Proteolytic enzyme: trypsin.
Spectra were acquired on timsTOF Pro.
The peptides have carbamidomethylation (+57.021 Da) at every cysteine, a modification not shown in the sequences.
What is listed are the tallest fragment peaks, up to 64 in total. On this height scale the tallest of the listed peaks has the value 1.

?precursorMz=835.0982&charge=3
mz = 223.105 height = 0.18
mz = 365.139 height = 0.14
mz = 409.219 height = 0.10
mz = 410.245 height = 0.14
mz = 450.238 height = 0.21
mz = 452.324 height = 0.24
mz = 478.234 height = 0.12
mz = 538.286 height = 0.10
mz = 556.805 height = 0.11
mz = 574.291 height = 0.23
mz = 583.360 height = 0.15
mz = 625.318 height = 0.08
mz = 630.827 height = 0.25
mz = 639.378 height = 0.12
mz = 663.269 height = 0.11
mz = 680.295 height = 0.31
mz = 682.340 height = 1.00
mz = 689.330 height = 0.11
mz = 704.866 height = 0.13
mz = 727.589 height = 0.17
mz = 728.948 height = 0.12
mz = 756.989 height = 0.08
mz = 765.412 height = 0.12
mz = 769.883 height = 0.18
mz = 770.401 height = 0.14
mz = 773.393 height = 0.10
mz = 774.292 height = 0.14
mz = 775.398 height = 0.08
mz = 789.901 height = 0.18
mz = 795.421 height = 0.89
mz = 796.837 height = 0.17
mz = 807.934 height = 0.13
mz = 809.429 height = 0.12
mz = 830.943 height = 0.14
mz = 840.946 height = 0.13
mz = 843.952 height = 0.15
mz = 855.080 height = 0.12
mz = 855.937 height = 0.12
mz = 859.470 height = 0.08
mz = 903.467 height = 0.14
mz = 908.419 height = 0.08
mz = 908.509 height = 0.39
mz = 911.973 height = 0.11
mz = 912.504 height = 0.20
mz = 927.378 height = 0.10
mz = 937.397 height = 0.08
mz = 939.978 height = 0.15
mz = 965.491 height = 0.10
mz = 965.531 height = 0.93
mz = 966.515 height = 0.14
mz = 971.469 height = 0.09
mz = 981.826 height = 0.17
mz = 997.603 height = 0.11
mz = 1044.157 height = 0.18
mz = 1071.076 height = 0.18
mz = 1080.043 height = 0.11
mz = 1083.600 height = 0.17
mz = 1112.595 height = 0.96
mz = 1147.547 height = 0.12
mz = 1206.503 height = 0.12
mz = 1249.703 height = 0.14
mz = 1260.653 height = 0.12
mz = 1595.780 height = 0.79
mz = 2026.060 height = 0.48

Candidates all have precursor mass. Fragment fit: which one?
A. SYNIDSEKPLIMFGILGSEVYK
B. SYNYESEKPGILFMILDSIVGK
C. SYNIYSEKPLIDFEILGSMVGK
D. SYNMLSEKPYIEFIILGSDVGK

A - SYNIDSEKPLIMFGILGSEVYK.

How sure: confident
Identified fragments: y4 = 538.286 | y5 = 625.318 | y6 = 682.340 | y7 = 795.421 | y8 = 908.509 | y9 = 965.531 | y10 = 1112.595 | y10++ = 556.805 | y16++ = 912.504 | y18 = 2026.060 | b3 = 365.139 | b4 = 478.234 | b6 = 680.295 | b10 = 1147.547 | b10++ = 574.291 | b11 = 1260.653 | b11++ = 630.827 | b13++ = 769.883 | b14 = 1595.780 | b17++ = 939.978 | b6-NH3 = 663.269 | a2 = 223.105 | a4 = 450.238 | int(KPLI) = 452.324